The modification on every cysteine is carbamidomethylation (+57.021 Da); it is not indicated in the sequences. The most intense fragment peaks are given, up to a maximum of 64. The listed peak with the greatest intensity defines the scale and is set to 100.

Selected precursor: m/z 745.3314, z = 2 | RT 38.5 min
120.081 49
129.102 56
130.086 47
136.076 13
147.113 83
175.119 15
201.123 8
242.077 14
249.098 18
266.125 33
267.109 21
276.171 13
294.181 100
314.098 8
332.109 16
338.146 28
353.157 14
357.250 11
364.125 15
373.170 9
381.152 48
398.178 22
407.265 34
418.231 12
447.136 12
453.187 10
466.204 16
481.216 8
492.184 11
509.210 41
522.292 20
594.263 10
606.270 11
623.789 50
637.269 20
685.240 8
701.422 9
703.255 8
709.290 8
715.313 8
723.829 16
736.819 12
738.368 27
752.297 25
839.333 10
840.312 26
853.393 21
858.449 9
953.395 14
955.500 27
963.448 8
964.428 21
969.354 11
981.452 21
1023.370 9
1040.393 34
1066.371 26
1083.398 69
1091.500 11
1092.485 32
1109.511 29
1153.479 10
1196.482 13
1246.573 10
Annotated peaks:
147.113  y1 +K
294.181  y2 +F
407.265  y3 +L
522.292  y4 +D
738.368  y6 +SE
853.393  y7 +D
981.452  y8 +Q
1109.511  y9 +Q
1246.573  y10 +H
623.789  y10²⁺
381.152  b3 +(+43.01)-AEH
509.210  b4 +Q
637.269  b5 +Q
752.297  b6 +D
839.333  b7 +S
1083.398  b9 +ED
1196.482  b10 +L
129.102  y1-H2O
130.086  y1-NH3
276.171  y2-H2O
963.448  y8-H2O
964.428  y8-NH3
1091.500  y9-H2O
1092.485  y9-NH3
492.184  b4-NH3
1066.371  b9-NH3
353.157  a3
481.216  a4
736.819  prec-NH3²⁺
249.098  internal EH-H2O
266.125  internal HQ
267.109  internal EH
314.098  internal DSE-H2O
332.109  internal DSE
447.136  internal DSED
120.081  F immonium
Ranking:
1. (+43.01)-AEHQQDSEDLFK, firm
Modified residues: carbamylation on the N-terminus | Chemical formula: C62H92N18O25 | Mass error: +0.1 ppm | Intensity explained: 73% | Backbone bonds with an ion: 10 of 11 | Protein match: SUN domain-containing protein 2 (SUN2, Q9UH99) | Protein positions: 364-375 | Precursor neutral mass: 1488.648 Da | Order not shown by the fragments: A1-E2

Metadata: Source organism: Homo sapiens. Recorded for this sample: clinical group: histologically normal; time: adult; material: CD4+ T cells; extract: basic reversed-phase peptide fractionation; method: basic reversed-phase fractionation, LTQ Orbitrap Elite; fraction: 08. The digesting enzyme was trypsin. The experiment used HCD for fragmentation.